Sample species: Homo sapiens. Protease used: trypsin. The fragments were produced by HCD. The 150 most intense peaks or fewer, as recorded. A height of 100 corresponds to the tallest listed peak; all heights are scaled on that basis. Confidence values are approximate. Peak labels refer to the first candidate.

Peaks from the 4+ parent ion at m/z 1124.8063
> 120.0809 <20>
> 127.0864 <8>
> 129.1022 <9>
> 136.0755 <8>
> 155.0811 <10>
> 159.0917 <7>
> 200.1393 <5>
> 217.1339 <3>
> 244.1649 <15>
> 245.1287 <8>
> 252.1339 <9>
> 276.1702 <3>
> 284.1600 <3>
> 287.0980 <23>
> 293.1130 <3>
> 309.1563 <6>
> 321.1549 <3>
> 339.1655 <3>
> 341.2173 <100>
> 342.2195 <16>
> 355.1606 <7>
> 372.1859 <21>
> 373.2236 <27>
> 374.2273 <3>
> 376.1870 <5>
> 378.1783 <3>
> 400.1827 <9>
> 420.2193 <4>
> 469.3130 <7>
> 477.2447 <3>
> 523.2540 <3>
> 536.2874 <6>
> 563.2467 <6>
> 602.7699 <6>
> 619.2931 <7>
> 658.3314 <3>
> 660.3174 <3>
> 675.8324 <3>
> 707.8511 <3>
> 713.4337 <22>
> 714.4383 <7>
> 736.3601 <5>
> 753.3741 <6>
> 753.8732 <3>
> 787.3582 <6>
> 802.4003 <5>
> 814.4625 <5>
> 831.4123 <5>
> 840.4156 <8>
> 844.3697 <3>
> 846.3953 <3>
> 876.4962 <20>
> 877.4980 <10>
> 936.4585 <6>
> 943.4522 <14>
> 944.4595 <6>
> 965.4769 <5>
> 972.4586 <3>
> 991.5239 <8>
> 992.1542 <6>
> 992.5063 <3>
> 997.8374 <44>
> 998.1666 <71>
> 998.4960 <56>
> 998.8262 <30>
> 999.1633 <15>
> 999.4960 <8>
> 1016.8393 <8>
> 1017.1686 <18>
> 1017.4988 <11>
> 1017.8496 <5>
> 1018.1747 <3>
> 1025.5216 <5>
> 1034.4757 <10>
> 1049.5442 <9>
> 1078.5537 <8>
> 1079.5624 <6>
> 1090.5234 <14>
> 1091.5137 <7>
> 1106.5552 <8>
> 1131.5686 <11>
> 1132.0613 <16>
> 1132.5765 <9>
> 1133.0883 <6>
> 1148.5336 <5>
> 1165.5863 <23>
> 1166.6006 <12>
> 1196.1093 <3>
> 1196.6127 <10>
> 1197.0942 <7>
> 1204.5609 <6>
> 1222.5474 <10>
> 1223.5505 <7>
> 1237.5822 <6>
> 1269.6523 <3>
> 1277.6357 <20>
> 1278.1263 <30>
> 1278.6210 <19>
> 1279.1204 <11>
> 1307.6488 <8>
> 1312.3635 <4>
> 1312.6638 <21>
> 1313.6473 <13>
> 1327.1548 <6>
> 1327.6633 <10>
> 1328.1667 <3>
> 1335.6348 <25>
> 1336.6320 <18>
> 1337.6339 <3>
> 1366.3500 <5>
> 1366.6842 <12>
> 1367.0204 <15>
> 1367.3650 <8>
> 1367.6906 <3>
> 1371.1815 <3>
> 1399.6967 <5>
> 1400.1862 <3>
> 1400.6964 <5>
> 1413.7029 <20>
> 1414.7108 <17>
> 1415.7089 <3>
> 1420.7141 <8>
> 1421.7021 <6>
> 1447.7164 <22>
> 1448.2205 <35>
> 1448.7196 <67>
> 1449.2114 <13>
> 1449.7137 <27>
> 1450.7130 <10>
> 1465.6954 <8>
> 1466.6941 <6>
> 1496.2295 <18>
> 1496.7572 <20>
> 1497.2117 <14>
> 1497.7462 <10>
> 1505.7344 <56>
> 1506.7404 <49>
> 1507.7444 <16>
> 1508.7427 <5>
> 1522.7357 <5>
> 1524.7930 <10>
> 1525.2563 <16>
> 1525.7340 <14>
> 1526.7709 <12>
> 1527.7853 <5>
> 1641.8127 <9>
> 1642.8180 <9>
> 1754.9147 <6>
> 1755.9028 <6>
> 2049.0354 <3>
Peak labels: 341.2173 y3; 998.1666 y27^3 M+1; 1448.7196 y26^2 M+2; 998.4960 y27^3 M+2; 1505.7344 b13; 1506.7404 b13 M+1; 997.8374 y27^3; 1448.2205 y26^2 M+1; 1278.1263 y22^2 M+1; 998.8262 y27^3 M+3; 373.2236 int(PFK); 1335.6348 b11; 287.0980 b3; 1165.5863 y10; 1447.7164 y26^2; 713.4337 y6; 372.1859 a4; 1312.6638 y11; 1277.6357 y22^2; 120.0809 immonium F; 876.4962 y7; 1413.7029 y12; 1278.6210 y22^2 M+2; 1336.6320 b11 M+1; 1496.2295 y27^2; 1017.1686 y28^3 M+1; 1414.7108 y12 M+1; 342.2195 y3 M+1; 1507.7444 b13 M+2; 1132.0613 y20^2 M+1; 244.1649 y2; 1367.0204 y36^3 M+2; 1449.2114 y26^2 M+3; 1366.6842 y36^3 M+1; 1526.7709 y13; 1017.4988 y28^3 M+2; 1131.5686 y20^2; 1279.1204 y22^2 M+3; 1327.6633 y23^2 M+1; 877.4980 y7 M+1; 1034.4757 b8; 155.0811 int(GP); 1222.5474 b10; 129.1022 y1-H2O; 400.1827 b4; 1642.8180 y14 M+1; 1641.8127 y14; 252.1339 int(GPP); 136.0755 immonium Y; 1078.5537 y9; 1367.3650 y36^3 M+3; 1016.8393 y28^3; 245.1287 int(PF); 127.0864 int(GP-CO); 991.5239 y8; 1223.5505 b10 M+1; 469.3130 y4; 714.4383 y6 M+1; 159.0917 immonium W; 1079.5624 y9 M+1; 602.7699 b10-H2O^2; 536.2874 int(YPFK); 1327.1548 y23^2; 753.3741 b13^2; 563.2467 b5; 309.1563 int(GPPG); 1754.9147 y15; 376.1870 int(FLD); 1527.7853 y13 M+1; 965.4769 y26^3; 1508.7427 b13 M+3; 1366.3500 y36^3; 293.1130 int(YE); 523.2540 int(FFLD); 1328.1667 y23^2 M+2; 339.1655 int(PPGS); 374.2273 int(PFK) M+1; 276.1702 int(FK); 753.8732 b13^2 M+1; 1196.1093 y21^2; 2049.0354 y17; 217.1339 int(PF-CO); 1337.6339 b11 M+2; 1415.7089 y12 M+2
Candidate: GDNIYEWRSTILGPPGSVYEGGVFFLDITFSSDYPFKPPK
Certainty: 0.99
Mods: none
Formula: C213H303N47O61
Bond coverage: 27 of 39
From protein: Ubiquitin-conjugating enzyme E2 E3 (UBE2E3, Q969T4)
Organism: Homo sapiens
Precursor neutral mass: 4495.196 Da